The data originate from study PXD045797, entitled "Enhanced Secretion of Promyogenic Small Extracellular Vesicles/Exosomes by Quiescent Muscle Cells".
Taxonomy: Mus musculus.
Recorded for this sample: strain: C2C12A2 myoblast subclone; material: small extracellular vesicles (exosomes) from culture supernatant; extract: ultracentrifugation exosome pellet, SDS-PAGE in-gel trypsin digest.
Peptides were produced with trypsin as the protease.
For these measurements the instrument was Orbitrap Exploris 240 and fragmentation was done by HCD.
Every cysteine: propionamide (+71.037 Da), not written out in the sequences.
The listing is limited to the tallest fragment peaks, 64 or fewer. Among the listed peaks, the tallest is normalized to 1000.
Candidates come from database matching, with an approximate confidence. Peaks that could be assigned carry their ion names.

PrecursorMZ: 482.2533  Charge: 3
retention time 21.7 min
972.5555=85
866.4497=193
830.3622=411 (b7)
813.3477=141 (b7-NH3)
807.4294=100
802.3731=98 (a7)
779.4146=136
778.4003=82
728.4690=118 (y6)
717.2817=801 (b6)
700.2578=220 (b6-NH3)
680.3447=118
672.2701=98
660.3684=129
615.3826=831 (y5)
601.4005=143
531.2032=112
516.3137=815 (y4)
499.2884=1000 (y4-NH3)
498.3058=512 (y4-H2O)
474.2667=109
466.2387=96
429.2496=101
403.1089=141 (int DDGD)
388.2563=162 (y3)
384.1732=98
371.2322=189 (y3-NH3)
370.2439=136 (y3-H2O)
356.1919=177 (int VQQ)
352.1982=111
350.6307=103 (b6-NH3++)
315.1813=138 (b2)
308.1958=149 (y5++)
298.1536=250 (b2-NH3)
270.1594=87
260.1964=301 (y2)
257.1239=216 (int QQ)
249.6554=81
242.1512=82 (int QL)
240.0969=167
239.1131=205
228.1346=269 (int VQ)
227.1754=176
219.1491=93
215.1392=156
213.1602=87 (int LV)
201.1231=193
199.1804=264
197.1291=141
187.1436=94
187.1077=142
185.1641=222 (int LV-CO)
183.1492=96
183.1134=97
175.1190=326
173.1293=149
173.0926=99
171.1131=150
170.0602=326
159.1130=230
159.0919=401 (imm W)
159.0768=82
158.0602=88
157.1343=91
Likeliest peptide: WKDDGDLVQQLK, 0.99
Chemical formula: C64H101N17O21
Calculated monoisotopic mass: 1443.7358 Da
Precursor mass error: +1.6 ppm
Matched intensity: 60%
Bonds covered: 6 of 11
Source protein: Retinoic acid early-inducible protein 1-epsilon (Raet1e, Q9CZQ6)
Location: 171-182
Neutral mass: 1443.738 Da
Residues whose order the peaks leave open: W1-K2, D3-D6, L11-K12